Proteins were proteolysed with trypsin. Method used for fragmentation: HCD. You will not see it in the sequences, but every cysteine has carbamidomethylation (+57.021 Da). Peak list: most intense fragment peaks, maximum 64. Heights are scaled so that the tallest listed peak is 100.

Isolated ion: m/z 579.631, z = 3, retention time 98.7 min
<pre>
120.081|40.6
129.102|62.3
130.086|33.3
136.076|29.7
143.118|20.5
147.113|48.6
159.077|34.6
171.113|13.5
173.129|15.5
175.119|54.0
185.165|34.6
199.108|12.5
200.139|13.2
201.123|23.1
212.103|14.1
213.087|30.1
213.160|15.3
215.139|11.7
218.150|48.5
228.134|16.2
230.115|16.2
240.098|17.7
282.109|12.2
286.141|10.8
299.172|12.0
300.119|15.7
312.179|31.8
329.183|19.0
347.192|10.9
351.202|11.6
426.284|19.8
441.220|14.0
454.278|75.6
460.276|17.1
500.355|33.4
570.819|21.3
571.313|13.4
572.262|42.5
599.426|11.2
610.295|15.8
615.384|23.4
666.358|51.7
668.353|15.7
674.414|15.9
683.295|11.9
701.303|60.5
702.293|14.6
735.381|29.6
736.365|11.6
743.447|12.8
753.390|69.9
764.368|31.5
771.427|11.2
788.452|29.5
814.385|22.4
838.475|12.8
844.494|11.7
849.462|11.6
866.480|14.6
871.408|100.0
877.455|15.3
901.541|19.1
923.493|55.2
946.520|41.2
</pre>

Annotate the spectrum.
m/z 175.119: y1 +R
m/z 312.179: y2 +H
m/z 441.220: y3 +E
m/z 572.262: y4 +M
m/z 701.303: y5 +E
m/z 814.385: y6 +L
m/z 871.408: y7 +G
m/z 454.278: b4
m/z 666.358: b6 +PD
m/z 753.390: b7 +S
m/z 866.480: b8 +L
m/z 923.493: b9 +G
m/z 683.295: y5-H2O
m/z 735.381: b7-H2O
m/z 736.365: b7-NH3
m/z 426.284: a4
m/z 838.475: a8
m/z 282.109: int(PDS-H2O)
m/z 300.119: int(PDS)

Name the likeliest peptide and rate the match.
RTPVPDSLGLEMEHR (prob. 99%)

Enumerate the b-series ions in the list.
b4, b6, b7, b8 and b9.

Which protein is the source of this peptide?
Protein prenyltransferase alpha subunit repeat-containing protein 1 (PTAR1, Q7Z6K3), residues 358 to 372.

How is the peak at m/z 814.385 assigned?
The annotation at m/z 814.385 is y6, which stands for the last 6 residues (LEMEHR), charge 1+.